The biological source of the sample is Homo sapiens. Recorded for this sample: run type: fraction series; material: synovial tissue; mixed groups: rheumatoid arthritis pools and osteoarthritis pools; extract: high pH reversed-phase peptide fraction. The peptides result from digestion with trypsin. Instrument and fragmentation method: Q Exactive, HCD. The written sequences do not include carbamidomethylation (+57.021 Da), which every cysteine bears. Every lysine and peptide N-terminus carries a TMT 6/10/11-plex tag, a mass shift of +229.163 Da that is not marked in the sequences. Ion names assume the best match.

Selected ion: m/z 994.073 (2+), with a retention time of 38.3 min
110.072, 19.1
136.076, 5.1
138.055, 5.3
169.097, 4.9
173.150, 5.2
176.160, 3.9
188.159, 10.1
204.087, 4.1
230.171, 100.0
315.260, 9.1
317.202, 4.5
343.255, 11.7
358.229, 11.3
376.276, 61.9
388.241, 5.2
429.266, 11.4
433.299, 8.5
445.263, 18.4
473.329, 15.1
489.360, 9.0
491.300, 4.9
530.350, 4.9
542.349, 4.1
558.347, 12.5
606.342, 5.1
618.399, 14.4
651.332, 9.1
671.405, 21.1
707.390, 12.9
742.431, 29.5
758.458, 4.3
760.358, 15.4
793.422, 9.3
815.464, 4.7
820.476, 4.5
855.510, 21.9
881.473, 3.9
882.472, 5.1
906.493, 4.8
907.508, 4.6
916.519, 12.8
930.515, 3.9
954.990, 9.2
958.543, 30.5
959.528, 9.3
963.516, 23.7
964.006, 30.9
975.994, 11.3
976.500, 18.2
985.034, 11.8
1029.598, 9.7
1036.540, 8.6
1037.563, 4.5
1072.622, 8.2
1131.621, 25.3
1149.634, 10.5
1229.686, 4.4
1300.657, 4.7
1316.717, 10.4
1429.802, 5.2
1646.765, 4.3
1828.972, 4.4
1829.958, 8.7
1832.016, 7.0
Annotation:
| m/z | ion |
|---|---|
| 230.171 | intact tag |
| 317.202 | b1 |
| 376.276 | y1 |
| 445.263 | b2 |
| 489.360 | y2 |
| 530.350 | a3 |
| 558.347 | b3 |
| 606.342 | y9-H2O++ |
| 618.399 | y3 |
| 758.458 | b5 |
| 916.519 | b7 |
| 958.543 | y6 |
| 1029.598 | b8 |
| 1229.686 | y9 |
| 1316.717 | y10 |
| 1429.802 | y11 |
Proposed peptides:
#1 SQILSGTLPQDELK [fairly high]
Modifications: only the fixed ones
Monoisotopic mass: 1986.1403 Da
Backbone bonds with an ion: 10 of 13
Protein: Dedicator of cytokinesis protein 1 (DOCK1, Q14185)
Position in protein: 130-143
Taxon: Homo sapiens
Measured neutral mass: 1986.131 Da